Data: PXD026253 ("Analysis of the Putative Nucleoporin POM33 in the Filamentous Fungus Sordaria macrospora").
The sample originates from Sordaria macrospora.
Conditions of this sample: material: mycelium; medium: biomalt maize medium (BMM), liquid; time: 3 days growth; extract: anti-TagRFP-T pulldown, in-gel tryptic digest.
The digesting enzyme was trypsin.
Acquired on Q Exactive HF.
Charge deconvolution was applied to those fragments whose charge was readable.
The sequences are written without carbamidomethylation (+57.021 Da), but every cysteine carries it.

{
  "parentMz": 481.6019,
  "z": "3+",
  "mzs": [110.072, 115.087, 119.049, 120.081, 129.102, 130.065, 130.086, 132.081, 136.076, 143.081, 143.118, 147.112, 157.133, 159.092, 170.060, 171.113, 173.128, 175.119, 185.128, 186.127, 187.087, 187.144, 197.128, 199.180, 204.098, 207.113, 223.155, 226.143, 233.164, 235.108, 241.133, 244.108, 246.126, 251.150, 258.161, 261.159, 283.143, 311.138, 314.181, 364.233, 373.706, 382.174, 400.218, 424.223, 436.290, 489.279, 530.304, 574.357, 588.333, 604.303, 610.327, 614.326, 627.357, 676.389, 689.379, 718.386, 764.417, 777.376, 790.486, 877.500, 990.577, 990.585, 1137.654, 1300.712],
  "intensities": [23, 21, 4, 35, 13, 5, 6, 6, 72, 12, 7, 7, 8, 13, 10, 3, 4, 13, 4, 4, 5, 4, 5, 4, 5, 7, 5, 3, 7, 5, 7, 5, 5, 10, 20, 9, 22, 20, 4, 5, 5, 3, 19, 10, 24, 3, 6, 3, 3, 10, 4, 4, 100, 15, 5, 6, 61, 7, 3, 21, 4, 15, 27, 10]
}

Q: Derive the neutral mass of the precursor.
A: M = (m/z − 1.00728) × 3 = 1441.784 Da.

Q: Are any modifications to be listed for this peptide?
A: Nope.

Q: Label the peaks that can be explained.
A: y1 = 175.119; y4 = 530.304; y5 = 627.357; y5^2 = 314.181; y6 = 764.417; y7 = 877.500; y8 = 990.585; y9 = 1137.654; y10 = 1300.712; b2 = 143.081; y5-17 = 610.327; a2 = 115.087; AY-28 internal = 207.113; LH-28 internal = 223.155; FL-28 internal = 233.164; AY internal = 235.108; LH internal = 251.150; FL internal = 261.159; YF-28 internal = 283.143; YF internal = 311.138; LLH internal = 364.233; AYF internal = 382.174; YFL internal = 424.223; imm H = 110.072; imm F = 120.081; imm Y = 136.076

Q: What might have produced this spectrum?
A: AAYFLLHPNQLR
Posterior probability: 99%
Other possibilities: none